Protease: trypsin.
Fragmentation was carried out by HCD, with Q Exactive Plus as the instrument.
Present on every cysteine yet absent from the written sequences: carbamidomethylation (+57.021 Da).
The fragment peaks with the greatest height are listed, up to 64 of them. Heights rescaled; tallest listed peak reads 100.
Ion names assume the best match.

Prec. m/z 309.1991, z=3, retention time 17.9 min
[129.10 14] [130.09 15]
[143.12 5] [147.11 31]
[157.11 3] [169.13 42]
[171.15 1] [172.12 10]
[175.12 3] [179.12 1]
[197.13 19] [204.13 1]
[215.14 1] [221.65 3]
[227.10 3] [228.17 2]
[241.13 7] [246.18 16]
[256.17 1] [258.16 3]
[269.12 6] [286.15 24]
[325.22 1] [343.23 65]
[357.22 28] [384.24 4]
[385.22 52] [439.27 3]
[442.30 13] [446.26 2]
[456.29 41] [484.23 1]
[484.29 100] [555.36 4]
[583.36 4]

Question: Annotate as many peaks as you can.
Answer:
147.11: y1+ +K
246.18: y2+ +V
343.23: y3+ +P
172.12: y3++
442.30: y4+ +V
221.65: y4++
286.15: b2+ +RE
385.22: b3+ +V
484.29: b4+ +V
583.36: b5+ +V
129.10: y1-H2O+
130.09: y1-NH3+
228.17: y2-H2O+
325.22: y3-H2O+
269.12: b2-NH3+
258.16: a2+
357.22: a3+
456.29: a4+
555.36: a5+
169.13: internal VP-CO
197.13: internal VP

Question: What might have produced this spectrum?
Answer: REVVVPVK
Posterior probability: 99%
Runners-up: none in contention

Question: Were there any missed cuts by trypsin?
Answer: 1 altogether: after R1.